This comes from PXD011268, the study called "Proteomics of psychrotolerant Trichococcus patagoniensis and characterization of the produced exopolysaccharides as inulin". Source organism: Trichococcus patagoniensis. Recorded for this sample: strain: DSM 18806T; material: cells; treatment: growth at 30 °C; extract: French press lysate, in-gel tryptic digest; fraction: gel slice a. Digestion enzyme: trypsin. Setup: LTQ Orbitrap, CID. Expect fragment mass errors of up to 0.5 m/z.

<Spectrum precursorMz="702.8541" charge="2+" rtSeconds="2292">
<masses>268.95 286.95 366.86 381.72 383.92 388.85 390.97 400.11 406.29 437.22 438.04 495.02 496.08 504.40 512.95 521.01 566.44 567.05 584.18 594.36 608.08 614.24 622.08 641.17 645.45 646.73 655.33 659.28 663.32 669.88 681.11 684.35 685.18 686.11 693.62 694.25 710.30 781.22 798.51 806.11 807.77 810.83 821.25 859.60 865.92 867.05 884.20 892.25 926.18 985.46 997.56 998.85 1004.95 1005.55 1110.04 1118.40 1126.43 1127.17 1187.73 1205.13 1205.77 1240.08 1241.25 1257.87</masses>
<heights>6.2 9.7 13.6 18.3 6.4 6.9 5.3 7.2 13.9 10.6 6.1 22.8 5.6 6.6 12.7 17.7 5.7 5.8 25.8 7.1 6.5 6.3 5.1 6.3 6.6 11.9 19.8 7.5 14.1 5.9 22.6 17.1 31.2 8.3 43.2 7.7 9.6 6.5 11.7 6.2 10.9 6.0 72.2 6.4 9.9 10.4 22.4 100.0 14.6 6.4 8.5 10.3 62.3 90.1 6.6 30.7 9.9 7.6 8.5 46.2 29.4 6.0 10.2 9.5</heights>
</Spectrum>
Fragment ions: 406.29 (y_3+); 521.01 (y_4+); 821.25 (y_6+); 892.25 (y_7+); 1005.55 (y_8+); 1118.40 (y_9+); 1205.13 (y_10+); 286.95 (b_3+); 400.11 (b_4+); 512.95 (b_5+); 584.18 (b_6+); 884.20 (b_8+); 268.95 (b_3-H2O+); 495.02 (b_5-H2O+); 567.05 (b_6-NH3+); 681.11 (b_7-NH3+); 693.62 (prec-H2O++)
Proposed peptides: {"AQSILANWDQMK": "99%"}
Molecular formula: C61H97N17O19S; Mass error: +4.9 ppm; Share of listed intensity explained: 52%; Cleavages seen: 7 of 11; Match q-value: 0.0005; Source protein: Glutamate synthase (NADH) large subunit (C8U37_10539, A0A2T5IMV9); Organism: Trichococcus patagoniensis; Neutral mass: 1403.694 Da